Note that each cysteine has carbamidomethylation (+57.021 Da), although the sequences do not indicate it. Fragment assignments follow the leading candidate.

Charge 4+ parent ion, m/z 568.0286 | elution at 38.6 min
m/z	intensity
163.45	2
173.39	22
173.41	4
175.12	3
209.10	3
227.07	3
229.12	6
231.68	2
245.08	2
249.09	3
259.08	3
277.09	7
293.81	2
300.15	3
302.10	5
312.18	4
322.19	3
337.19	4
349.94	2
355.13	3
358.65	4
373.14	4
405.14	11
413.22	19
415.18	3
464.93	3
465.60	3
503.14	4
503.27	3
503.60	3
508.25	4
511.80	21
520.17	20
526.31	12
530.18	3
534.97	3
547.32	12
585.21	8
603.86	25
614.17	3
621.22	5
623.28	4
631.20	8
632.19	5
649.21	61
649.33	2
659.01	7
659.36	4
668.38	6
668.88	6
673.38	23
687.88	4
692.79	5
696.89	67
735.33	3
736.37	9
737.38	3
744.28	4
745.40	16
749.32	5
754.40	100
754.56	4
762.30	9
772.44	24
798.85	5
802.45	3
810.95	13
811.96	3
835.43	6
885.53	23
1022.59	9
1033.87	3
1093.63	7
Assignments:
175.12	y1
209.10	int(AH)
227.07	int(DE-H2O)
229.12	int(LD)
245.08	int(DE)
249.09	a2
259.08	b2-H2O
277.09	b2
300.15	int(GEL)
302.10	int(DGE)
312.18	y2
322.19	int(LAH)
337.19	y5^2
355.13	int(EQD-H2O)
373.14	int(EQD)
405.14	b3
413.22	y3
415.18	int(ELDG)
464.93	y12^3
503.14	b4-NH3
503.27	y13^3
511.80	y8^2
520.17	b4
526.31	y4
547.32	y9^2
585.21	b5-CH4SO
603.86	y10^2
631.20	b5-H2O
632.19	b5-NH3
649.21	b5
668.38	y11^2
668.88	y11^2 iso1
673.38	y5
687.88	y12-H2O^2
692.79	b12^2
696.89	y12^2
744.28	b6-H2O
745.40	y13-H2O^2
749.32	b13^2
754.40	y13^2
762.30	b6
772.44	y6
810.95	y14^2
885.53	y7
1022.59	y8
1093.63	y9
Plausible peptides: {"M[+15.9949]EQDELDGELAHLVFLTHR": "99%"}
Modified residues: oxidation on M1 | Molecular formula: C98H153N27O33S | Bonds covered: 17 of 18 | Protein match: Homoserine dehydrogenase (hom, A0A0D8FWB7) | Position in protein: 378-396

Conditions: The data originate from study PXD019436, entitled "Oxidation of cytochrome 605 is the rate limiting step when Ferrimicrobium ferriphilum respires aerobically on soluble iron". Sample origin: Ferrimicrobium acidiphilum DSM 19497. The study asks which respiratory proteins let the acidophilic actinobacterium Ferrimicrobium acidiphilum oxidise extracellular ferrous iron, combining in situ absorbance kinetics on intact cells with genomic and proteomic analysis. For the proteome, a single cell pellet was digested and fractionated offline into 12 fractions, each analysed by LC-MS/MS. enzyme=trypsin. Instrument: Orbitrap Fusion, HCD.